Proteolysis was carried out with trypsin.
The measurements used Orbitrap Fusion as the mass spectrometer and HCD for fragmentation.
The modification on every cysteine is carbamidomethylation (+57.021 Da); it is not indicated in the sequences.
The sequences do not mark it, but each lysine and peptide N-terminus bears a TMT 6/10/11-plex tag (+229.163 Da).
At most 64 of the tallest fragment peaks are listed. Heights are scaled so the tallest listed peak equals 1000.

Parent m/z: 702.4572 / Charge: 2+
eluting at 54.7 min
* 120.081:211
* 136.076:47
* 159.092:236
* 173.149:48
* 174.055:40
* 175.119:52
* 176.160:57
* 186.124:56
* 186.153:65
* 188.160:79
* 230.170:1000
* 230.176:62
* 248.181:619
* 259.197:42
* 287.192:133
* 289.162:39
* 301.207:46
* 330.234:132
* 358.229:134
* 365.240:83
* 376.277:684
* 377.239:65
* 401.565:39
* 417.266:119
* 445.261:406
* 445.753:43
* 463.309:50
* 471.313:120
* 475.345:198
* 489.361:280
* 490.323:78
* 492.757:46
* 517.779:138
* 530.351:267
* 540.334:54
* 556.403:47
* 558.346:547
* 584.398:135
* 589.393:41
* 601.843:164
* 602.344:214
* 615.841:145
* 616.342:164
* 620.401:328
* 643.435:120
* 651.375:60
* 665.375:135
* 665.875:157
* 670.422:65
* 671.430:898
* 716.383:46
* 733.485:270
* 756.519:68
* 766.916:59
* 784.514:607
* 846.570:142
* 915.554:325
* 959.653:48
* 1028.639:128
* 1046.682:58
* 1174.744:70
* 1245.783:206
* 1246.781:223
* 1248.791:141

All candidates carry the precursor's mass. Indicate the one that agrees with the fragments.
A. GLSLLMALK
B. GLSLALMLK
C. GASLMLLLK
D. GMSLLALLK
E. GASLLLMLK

It is E, GASLLLMLK. Matched b and y ion counts: 5 for A, 9 for B, 11 for C, 5 for D and 15 for E.

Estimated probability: 0.99
Fragment assignments:
376.277  y1+
489.361  y2+
620.401  y3+
733.485  y4+
846.570  y5+
959.653  y6+
1046.682  y7+
287.192  b1+
358.229  b2+
445.261  b3+
558.346  b4+
671.430  b5+
784.514  b6+
915.554  b7+
1028.639  b8+
540.334  b4-H2O+
259.197  a1+
330.234  a2+
417.266  a3+
530.351  a4+
643.435  a5+
756.519  a6+
230.170  cleaved tag